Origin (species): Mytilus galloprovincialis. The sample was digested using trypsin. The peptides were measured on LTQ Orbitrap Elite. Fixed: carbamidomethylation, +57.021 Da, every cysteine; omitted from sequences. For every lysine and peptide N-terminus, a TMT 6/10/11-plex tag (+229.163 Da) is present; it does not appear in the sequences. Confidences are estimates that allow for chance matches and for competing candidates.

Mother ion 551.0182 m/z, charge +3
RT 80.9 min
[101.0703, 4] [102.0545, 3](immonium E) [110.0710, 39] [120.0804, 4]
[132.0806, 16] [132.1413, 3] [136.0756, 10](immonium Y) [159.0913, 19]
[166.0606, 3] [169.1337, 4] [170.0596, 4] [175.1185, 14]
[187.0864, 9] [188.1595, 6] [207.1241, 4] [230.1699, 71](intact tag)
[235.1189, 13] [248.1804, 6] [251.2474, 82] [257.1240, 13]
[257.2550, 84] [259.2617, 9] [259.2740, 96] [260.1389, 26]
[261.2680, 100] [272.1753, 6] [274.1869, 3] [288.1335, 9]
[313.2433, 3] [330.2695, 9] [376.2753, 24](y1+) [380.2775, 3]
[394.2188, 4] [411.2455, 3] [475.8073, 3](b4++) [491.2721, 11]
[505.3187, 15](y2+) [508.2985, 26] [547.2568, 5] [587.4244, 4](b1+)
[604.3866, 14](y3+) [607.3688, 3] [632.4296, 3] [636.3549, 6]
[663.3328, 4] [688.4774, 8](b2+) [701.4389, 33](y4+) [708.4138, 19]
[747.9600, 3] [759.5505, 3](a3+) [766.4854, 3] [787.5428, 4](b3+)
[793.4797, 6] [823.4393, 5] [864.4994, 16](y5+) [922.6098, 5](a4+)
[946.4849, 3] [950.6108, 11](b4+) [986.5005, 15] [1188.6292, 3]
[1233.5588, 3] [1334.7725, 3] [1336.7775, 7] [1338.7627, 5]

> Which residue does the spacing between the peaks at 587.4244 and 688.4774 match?
The gap comes to 101.0530. The residue that fits is threonine (T), residue mass 101.0477.

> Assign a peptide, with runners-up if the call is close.
KTVYPVEK
Est. probability: 0.99